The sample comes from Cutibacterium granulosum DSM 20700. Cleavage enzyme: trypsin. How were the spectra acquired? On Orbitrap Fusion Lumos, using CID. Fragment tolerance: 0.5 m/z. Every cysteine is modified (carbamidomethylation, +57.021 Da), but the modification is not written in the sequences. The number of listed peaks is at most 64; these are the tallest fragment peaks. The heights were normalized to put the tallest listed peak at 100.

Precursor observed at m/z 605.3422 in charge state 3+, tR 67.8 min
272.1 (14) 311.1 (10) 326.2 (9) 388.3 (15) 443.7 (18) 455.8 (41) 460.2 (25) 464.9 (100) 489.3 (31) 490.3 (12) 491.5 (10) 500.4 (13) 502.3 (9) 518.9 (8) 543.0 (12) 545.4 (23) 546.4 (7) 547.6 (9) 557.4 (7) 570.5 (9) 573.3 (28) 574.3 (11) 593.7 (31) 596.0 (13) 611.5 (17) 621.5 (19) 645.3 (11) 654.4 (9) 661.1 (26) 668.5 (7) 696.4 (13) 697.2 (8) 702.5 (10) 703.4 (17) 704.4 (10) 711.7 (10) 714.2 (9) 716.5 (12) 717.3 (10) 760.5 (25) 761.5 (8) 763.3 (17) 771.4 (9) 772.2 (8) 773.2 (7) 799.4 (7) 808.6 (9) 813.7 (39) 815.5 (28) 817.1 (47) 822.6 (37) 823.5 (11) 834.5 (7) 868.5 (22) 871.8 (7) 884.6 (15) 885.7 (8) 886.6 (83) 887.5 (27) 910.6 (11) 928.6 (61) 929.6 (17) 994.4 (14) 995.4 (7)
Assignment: GITGMIELAPAGTLTGIAK - high
Modified residues: none
Calculated mass: 1813.0019 Da
Precursor error: +1.6 ppm
Matched intensity: 61%
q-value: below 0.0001
Observed mass: 1813.005 Da
Residues whose order the peaks leave open: G1-I2, G4-M5, P10-A11, T13-L14, G16-I17
Matched peaks: 272.1 b3; 388.3 y4; 443.7 b9 2+; 455.8 y10-H2O 2+; 460.2 b5; 464.9 y10 2+; 489.3 y5; 490.3 y5 iso1; 500.4 y11 2+; 518.9 b11-H2O 2+; 573.3 b6; 574.3 b6 iso1; 621.5 y13 2+; 654.4 b14-H2O 2+; 702.5 b7; 703.4 y7; 704.4 y7 iso1; 760.5 y8; 761.5 y8 iso1; 799.4 b17 2+; 813.7 y17-H2O 2+; 815.5 b8; 822.6 y17 2+; 834.5 b18 2+; 886.6 b9; 887.5 b9 iso1; 928.6 y10; 929.6 y10 iso1